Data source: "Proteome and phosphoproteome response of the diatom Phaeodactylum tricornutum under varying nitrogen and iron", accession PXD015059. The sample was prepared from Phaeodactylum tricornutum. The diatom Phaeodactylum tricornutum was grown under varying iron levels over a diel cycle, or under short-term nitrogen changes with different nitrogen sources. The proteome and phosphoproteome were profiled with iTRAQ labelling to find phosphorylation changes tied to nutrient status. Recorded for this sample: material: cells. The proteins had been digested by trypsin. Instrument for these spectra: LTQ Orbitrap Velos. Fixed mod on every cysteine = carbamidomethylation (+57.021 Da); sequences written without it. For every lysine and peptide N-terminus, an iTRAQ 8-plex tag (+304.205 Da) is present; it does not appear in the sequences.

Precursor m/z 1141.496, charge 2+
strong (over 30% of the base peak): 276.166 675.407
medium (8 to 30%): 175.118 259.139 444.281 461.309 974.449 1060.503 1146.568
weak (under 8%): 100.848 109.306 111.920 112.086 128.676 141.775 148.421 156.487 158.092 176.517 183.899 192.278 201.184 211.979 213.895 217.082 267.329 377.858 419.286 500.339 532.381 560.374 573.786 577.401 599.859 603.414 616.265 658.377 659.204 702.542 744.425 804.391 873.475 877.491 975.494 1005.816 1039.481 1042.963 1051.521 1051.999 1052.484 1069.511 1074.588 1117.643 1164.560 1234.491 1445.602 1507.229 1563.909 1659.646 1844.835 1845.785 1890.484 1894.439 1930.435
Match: RVDS(ph)EASDM(ox)SELGNDTR
P(correct): 90%
Runners-up: RVDSEAS(ph)DM(ox)SELGNDTR (prob. 5%)
Modified residues: phosphorylation on S4 and oxidation on M9; Theoretical neutral mass: 2280.9836 Da; Explained intensity: 55%; Bonds covered: 6 of 16; Measured neutral mass: 2280.977 Da; Order taken from the database: S4-S10, E11-D15
Fragment annotation for the leading candidate: 276.166 y2+; 675.407 b3+; 974.449 y9-CH4SO+; 175.118 y1+; 1146.568 b8-H3PO4+; 461.309 b1+; 259.139 y2-NH3+; 658.377 b3-NH3+; 532.381 a2+; 158.092 y1-NH3+; 744.425 b4-H3PO4+; 873.475 b5-H3PO4+; 573.786 b8-H3PO4++; 560.374 b2+; 217.082 int. SE; 112.086 immonium R-NH3; 804.391 y7+